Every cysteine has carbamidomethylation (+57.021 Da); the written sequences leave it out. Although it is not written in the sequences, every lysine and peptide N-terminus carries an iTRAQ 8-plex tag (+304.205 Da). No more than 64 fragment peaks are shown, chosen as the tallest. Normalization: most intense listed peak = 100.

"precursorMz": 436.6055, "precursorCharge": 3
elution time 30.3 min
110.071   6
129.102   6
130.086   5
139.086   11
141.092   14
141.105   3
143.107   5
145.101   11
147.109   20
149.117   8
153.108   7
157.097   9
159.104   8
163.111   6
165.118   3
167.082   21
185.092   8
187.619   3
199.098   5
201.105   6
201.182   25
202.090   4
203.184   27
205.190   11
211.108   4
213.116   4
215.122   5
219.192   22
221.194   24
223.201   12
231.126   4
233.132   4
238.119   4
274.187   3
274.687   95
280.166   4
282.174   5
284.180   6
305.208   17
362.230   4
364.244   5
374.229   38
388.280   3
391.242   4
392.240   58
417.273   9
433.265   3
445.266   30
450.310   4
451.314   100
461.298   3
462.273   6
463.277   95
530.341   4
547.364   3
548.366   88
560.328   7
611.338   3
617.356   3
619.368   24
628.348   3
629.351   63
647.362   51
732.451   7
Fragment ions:
ion	m/z
y1 +K	451.314
y2 +P	548.366
y2^2	274.687
b1 +S	392.240
b2 +A	463.277
b3 +P	560.328
b4 +S	647.362
b2-H2O	445.266
b4-H2O	629.351
a1	364.244
a4	619.368
internal PS-CO	157.097
internal PS-H2O	167.082
internal PS	185.092
cleaved tag	305.208
Rank 1: SAPSIPK [0.50]; alternatively SAPSLPK [0.50]
Neutral mass: 1306.795 Da

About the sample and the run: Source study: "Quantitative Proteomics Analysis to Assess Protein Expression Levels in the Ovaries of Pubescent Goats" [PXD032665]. The sample comes from Capra hircus. Sample conditions: strain: Anhui white goat; material: ovary; itraq mix: prepubertal and pubertal ovaries. Digestion was done with trypsin. Acquisition instrument: Q Exactive HF.